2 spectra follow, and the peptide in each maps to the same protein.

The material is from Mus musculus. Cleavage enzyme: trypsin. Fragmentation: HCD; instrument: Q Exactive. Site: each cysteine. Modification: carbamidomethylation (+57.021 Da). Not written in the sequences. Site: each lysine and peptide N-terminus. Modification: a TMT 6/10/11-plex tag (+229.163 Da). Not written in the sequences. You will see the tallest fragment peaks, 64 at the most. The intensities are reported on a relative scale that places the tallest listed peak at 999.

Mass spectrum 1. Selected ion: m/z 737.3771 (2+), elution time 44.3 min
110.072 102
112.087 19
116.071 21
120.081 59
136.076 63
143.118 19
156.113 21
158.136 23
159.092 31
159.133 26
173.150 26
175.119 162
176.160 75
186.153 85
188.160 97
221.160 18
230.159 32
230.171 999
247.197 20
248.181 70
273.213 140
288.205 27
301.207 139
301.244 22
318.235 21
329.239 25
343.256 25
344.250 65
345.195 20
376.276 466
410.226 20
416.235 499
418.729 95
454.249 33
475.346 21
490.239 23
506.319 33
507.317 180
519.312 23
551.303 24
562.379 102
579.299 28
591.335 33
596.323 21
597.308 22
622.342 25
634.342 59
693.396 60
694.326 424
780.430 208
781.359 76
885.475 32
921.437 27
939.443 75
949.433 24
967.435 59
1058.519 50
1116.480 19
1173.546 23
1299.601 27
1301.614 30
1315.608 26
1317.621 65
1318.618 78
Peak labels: {"y1 +K": 376.276, "y2 +M": 507.317, "y3 +W": 693.396, "y4 +S": 780.430, "y6 +YN[Deamidated]": 1058.519, "y7 +D": 1173.546, "b1 +A": 301.207, "b2 +D": 416.235, "b3 +Y": 579.299, "b4 +N[Deamidated]": 694.326, "b5 +S": 781.359, "b6 +W": 967.435, "b6-H2O": 949.433, "a1": 273.213, "a3": 551.303, "a6": 939.443, "imm(Y)": 136.076, "imm(W)": 159.092, "tag ion": 230.171}
Top candidate: ADYN[Deamidated]SWMK
Confidence in the match: 0.99

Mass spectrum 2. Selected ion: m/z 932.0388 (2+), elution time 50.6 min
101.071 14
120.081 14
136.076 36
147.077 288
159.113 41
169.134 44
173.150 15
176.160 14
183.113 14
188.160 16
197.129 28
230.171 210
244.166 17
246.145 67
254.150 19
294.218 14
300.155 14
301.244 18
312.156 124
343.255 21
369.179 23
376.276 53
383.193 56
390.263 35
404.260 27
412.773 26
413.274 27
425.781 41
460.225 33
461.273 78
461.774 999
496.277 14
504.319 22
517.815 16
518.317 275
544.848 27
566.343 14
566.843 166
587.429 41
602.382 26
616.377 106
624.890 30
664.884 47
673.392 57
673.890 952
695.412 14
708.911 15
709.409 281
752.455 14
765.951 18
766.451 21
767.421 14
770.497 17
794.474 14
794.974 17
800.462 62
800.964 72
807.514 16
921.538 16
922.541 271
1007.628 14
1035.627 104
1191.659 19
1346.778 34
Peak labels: {"y1 +Q": 147.077, "y2 +V": 246.145, "b1 +K": 587.429, "b3 +GY": 807.514, "b4 +D": 922.541, "b5 +L": 1035.627, "b6++ +P": 566.843, "b7++ +V": 616.377, "b8 +D": 1346.778, "b8++": 673.890, "b9++ +A": 709.409, "b10++ +I": 765.951, "b8-H2O++": 664.884, "b11-H2O++": 800.462, "a5": 1007.628, "PV-CO internal": 169.134, "PV internal": 197.129, "DAI internal": 300.155, "PVD internal": 312.156, "PVDA internal": 383.193, "PVDAI internal": 496.277, "imm(Q)": 101.071, "imm(Y)": 136.076, "tag ion": 230.171, "b10++ isotope": 766.451, "b11-H2O++ isotope": 800.964}
Top candidate: KGYDLPVDAISVQ
Confidence in the match: 0.99

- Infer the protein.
  Nebulin (Neb, A0A571BF58).